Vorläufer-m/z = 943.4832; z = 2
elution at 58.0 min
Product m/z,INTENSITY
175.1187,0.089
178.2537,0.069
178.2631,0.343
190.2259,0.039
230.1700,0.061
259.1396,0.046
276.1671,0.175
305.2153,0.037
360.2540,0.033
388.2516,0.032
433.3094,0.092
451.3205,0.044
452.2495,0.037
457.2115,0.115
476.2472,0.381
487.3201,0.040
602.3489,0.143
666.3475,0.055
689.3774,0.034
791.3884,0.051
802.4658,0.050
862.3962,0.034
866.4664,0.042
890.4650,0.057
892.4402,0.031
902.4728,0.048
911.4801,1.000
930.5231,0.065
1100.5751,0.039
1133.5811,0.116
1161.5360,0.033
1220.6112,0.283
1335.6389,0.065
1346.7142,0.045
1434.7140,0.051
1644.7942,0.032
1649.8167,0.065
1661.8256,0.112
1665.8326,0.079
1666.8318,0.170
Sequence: (+304.21)-M(+15.99)VDSLQTSLDAETR
How sure: 99%
Other contenders: none found
Calculated mass: 1884.9423 Da | Precursor error: +5.0 ppm | Intensity explained: 65% | Bonds covered: 10 of 13 | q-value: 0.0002
Marked peaks:
| m/z | ion |
|---|---|
| 175.1187 | y1+ |
| 259.1396 | y2-NH3+ |
| 276.1671 | y2+ |
| 305.2153 | cleaved tag |
| 452.2495 | b1+ |
| 476.2472 | y4+ |
| 487.3201 | b2-CH4SO+ |
| 602.3489 | b3-CH4SO+ |
| 666.3475 | b3+ |
| 689.3774 | b4-CH4SO+ |
| 791.3884 | y7+ |
| 802.4658 | b5-CH4SO+ |
| 866.4664 | b5+ |
| 892.4402 | y8+ |
| 911.4801 | p-CH4SO++ |
| 930.5231 | b6-CH4SO+ |
| 1133.5811 | y10+ |
| 1220.6112 | y11+ |
| 1335.6389 | y12+ |
| 1346.7142 | b10-CH4SO+ |
| 1434.7140 | y13+ |

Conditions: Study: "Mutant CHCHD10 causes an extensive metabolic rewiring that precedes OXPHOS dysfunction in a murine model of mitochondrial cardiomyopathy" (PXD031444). The sample was taken from Mus musculus. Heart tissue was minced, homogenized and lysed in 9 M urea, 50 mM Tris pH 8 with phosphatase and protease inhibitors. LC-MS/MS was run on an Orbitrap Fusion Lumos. Sample details: material: heart. For digestion, trypsin was used. Recorded with HCD fragmentation (instrument: Orbitrap Fusion Lumos).